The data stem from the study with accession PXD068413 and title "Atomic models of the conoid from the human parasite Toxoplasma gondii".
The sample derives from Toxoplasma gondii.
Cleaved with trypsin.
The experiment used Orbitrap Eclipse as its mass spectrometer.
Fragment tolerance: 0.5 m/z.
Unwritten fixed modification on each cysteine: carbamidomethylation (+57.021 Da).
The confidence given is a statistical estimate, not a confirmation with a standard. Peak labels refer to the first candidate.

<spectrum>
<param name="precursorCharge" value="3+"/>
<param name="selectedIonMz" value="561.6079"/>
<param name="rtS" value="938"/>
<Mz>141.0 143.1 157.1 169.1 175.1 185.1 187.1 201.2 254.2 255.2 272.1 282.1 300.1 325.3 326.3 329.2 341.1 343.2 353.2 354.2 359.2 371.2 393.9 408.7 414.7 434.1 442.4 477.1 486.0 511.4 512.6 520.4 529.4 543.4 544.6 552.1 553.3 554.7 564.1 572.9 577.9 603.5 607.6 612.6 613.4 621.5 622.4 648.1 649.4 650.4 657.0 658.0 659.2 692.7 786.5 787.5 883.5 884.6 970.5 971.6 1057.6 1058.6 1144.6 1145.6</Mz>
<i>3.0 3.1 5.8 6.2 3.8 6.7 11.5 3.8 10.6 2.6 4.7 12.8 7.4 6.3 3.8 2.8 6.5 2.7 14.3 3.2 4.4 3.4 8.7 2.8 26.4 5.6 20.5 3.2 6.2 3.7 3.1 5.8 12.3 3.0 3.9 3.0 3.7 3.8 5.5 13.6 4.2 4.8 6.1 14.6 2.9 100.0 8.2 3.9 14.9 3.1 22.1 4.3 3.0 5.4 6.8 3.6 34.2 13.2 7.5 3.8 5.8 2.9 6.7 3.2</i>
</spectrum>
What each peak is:
175.1	y1+ +R
649.4	y6+
325.3	y6++
786.5	y7+ +H
393.9	y7++
883.5	y8+ +P
970.5	y9+ +S
486.0	y9++
1057.6	y10+ +S
529.4	y10++
1144.6	y11+ +S
572.9	y11++
621.5	y12++ +P
414.7	y12+++
657.0	y13++ +A
187.1	b2+ +EG
300.1	b3+ +L
371.2	b4+ +A
612.6	y12-H2O++
169.1	b2-H2O+
353.2	b4-H2O+
272.1	a3+
511.4	a6+
282.1	b3-H2O+ or y5++
442.4	b5+ or y8++
354.2	b4-H2O+ isotope
650.4	y6+ isotope
787.5	y7+ isotope
884.6	y8+ isotope
971.6	y9+ isotope
1058.6	y10+ isotope
1145.6	y11+ isotope
Peptide: EGLAAPSSSPHSQGTTR
Certainty: 99%
Alternative assignments: nothing close
PTMs: none | Formula: C68H111N23O27 | Matched intensity: 74% | Bond coverage: 11 of 16 | Protein: non-specific serine/threonine protein kinase (CDPK6, S8EQY1) | Residues: 574-590 | Taxon: Toxoplasma gondii | Observed mass: 1681.802 Da | Order taken from the database: E1-G2, S12-T16